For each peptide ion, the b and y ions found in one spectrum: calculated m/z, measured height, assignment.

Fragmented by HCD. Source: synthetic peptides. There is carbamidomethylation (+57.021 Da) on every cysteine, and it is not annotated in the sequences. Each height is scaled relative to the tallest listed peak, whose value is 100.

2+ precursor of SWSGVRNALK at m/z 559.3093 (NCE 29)
147.1128 <38> = y1+
260.1969 <12> = y2+
274.1186 <42> = b2+
331.2340 <1> = y3+
361.1506 <3> = b3+
379.2376 <3> = y7++
394.1959 <1> = b7++
418.1721 <1> = b4+
422.7536 <17> = y8++
429.7145 <11> = b8++
445.2769 <1> = y4+
486.2565 <1> = b9++
515.7933 <15> = y9++
601.3780 <8> = y5+
673.3416 <3> = b6+
700.4464 <4> = y6+
757.4679 <21> = y7+
787.3846 <4> = b7+
844.4999 <100> = y8+
858.4217 <30> = b8+
971.5057 <48> = b9+

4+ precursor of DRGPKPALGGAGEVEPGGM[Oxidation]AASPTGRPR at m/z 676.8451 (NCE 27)
243.1508 <1> = y4++
272.1353 <8> = b2+
272.1717 <4> = y2+
277.6559 <1> = b5++
317.1786 <1> = b10+++
326.1823 <9> = b6++
329.1568 <3> = b3+
342.2010 <5> = y6++
353.8503 <1> = y10+++
361.7008 <29> = b7++
385.7170 <3> = y7++
391.8646 <1> = y12+++
402.8790 <5> = b13+++
418.2429 <97> = b8++
421.2356 <3> = y8++
424.2155 <32> = y13+++
426.2096 <2> = b4+
446.7536 <32> = b9++
456.7541 <4> = y9++
475.2643 <19> = b10++
500.2525 <1> = y15+++
510.7829 <63> = b11++
539.2936 <15> = b12++
549.2812 <1> = b18+++
554.3045 <28> = b5+
558.7826 <1> = y11++
562.2739 <1> = y17+++
587.2933 <5> = y12++
598.2931 <3> = b19+++
603.8149 <76> = b13++
604.9601 <1> = y19+++
621.9721 <1> = b20+++
623.9672 <2> = y20+++
635.8197 <100> = y13++
651.3573 <1> = b6+
653.3491 <26> = b14++
683.3947 <3> = y6+
700.3410 <31> = y14++
717.6919 <10> = y23+++
717.8704 <41> = b15++
722.3944 <6> = b7+
749.8752 <27> = y15++
766.3968 <1> = b16++
770.4268 <2> = y7+
811.7361 <2> = b26+++
811.7483 <2> = y26+++
814.3965 <8> = y16++
823.4183 <1> = b18++
835.4785 <4> = b8+
841.4639 <1> = y8+
842.9072 <35> = y17++
878.4258 <9> = y18++
892.4999 <1> = b9+
896.9360 <1> = b19++
906.9365 <16> = y19++
935.4472 <43> = y20++
949.5214 <1> = b10+
991.9893 <7> = y21++
1020.5585 <1> = b11+
1027.5078 <3> = y22++
1076.0342 <1> = y23++
1077.5800 <1> = b12+
1206.6226 <1> = b13+
1434.7335 <1> = b15+

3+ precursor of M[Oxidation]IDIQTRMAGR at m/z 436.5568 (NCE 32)
175.1190 <33> = y1+
232.1404 <3> = y2+
261.1267 <5> = b2+
303.1775 <5> = y3+
346.1870 <8> = y6++
376.1537 <2> = b3+
410.2163 <15> = y7++
434.2180 <9> = y4+
466.7584 <60> = y8++
524.2719 <100> = y9++
580.8138 <22> = y10++

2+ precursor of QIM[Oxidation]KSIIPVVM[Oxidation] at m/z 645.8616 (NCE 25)
166.0532 <34> = y1+
242.1499 <2> = b2+
265.1216 <56> = y2+
364.1901 <2> = y3+
389.1853 <3> = b3+
415.7439 <1> = b7++
461.2428 <100> = y4+
464.2702 <4> = b8++
513.8044 <8> = b9++
517.2803 <1> = b4+
563.3386 <6> = b10++
574.3269 <6> = y5+
604.3123 <1> = b5+
687.4109 <1> = y6+
717.3964 <6> = b6+
774.4430 <1> = y7+
830.4804 <46> = b7+
902.5380 <2> = y8+
927.5332 <1> = b8+
1026.6016 <23> = b9+
1049.5734 <5> = y9+
1125.6700 <13> = b10+

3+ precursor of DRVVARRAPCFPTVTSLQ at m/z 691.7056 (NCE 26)
147.0764 <100> = y1+
260.1605 <26> = y2+
427.2594 <4> = b7++
448.2402 <6> = y4+
462.7780 <7> = b8++
664.8539 <6> = b11++
813.4383 <5> = b14++
863.9621 <7> = b15++
892.4775 <9> = y8+
907.4781 <15> = b16++
964.0201 <45> = b17++

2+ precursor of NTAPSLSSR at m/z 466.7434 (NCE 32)
175.1190 <8> = y1+
216.0979 <32> = b2+
262.1510 <1> = y2+
287.1350 <5> = b3+
323.6796 <17> = y6++
349.1830 <5> = y3+
359.1981 <1> = y7++
462.2671 <5> = y4+
549.2991 <16> = y5+
584.3038 <1> = b6+
646.3519 <100> = y6+
717.3890 <27> = y7+
818.4366 <2> = y8+

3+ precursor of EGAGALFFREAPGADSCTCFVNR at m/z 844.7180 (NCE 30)
175.1190 <15> = y1+
187.0713 <30> = b2+
258.1085 <17> = b3+
289.1619 <26> = y2+
315.1299 <10> = b4+
386.1670 <16> = b5+
388.2303 <21> = y3+
499.2511 <8> = b6+
535.2987 <26> = y4+
652.3251 <7> = b13++
692.2927 <86> = y12++
695.3293 <35> = y5+
727.8112 <5> = y13++
788.8732 <9> = b16++
796.3770 <49> = y6+
870.3831 <14> = y15++
943.9172 <45> = y16++
956.4077 <24> = y7+
1017.4515 <100> = y17++
1043.4397 <46> = y8+
1073.9935 <81> = y18++
1078.5316 <11> = b10+
1109.5121 <20> = y19++
1138.0228 <42> = y20++
1149.5687 <46> = b11+
1158.4667 <28> = y9+
1173.5414 <12> = y21++
1202.0521 <7> = y22++
1229.5038 <7> = y10+
1286.5253 <21> = y11+
1383.5780 <41> = y12+

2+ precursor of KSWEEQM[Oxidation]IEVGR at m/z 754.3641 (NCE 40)
175.1190 <62> = y1+
216.1343 <23> = b2+
232.1404 <53> = y2+
331.2088 <100> = y3+
402.2136 <9> = b3+
460.2514 <51> = y4+
531.2562 <6> = b4+
573.3355 <43> = y5+
720.3709 <9> = y6+
788.3574 <6> = b6+
848.4294 <8> = y7+
935.3928 <2> = b7+
977.4720 <12> = y8+
1106.5146 <9> = y9+
1292.5940 <3> = y10+
1379.6260 <3> = y11+